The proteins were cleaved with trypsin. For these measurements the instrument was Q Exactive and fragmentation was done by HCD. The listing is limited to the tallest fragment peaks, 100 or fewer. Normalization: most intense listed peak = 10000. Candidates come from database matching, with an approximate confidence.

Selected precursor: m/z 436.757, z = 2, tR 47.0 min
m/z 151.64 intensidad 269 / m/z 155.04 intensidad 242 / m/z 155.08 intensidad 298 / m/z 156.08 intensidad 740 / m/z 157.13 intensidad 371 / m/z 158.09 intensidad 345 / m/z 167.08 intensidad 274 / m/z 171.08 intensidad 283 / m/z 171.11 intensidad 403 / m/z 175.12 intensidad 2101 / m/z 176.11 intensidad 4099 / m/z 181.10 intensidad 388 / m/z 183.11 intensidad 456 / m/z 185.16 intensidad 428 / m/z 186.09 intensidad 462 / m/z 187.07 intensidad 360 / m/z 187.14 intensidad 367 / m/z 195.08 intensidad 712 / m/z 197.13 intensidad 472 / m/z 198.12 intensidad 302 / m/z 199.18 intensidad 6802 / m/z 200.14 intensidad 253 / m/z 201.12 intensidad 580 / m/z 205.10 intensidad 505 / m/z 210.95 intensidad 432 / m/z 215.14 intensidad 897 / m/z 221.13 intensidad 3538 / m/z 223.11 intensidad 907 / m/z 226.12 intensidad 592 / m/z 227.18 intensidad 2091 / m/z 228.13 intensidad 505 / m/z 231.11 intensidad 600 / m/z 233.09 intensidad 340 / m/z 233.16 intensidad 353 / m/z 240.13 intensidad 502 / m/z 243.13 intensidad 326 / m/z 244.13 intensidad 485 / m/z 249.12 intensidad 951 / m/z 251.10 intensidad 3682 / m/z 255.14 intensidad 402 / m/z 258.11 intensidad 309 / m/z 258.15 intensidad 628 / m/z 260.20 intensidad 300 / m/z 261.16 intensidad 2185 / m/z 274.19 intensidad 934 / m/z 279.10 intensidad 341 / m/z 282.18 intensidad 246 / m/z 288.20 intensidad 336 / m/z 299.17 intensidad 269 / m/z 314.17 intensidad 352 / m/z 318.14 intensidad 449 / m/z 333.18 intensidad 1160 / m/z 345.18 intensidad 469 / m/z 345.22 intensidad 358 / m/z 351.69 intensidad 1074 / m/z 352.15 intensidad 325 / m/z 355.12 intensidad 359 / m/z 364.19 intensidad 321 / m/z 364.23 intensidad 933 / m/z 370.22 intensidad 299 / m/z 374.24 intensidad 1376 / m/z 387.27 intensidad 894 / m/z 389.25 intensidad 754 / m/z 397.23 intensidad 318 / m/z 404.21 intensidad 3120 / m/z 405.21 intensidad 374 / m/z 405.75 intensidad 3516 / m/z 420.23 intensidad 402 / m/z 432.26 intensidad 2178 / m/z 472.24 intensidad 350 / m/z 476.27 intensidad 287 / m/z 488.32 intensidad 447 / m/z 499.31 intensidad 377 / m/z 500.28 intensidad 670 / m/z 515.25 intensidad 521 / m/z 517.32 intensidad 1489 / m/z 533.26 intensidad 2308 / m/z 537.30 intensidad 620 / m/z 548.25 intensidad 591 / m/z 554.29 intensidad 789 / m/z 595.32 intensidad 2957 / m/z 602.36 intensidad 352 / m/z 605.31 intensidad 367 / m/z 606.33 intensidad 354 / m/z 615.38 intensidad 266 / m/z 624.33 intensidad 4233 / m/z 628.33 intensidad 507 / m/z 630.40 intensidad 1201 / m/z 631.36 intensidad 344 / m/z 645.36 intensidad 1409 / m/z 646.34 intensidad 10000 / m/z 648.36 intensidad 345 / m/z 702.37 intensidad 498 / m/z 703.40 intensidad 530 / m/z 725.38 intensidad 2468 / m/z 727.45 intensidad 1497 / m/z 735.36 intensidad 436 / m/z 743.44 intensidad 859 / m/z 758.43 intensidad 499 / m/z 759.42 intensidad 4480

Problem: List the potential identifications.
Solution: ILLEAGEK - high

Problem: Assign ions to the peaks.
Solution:
m/z 199.18: a2
m/z 227.18: b2
m/z 258.11: int. EAG
m/z 258.15: y2-H2O
m/z 314.17: int. LEA
m/z 333.18: y3
m/z 404.21: y4
m/z 515.25: y5-H2O
m/z 533.26: y5
m/z 628.33: y6-H2O
m/z 646.34: y6
m/z 759.42: y7
Probably co-isolated: FTSYLNK/2 at m/z 436.73, with b2 249.12, y2 261.16, y3 374.24, y4 537.30, y5 624.33, y6 725.38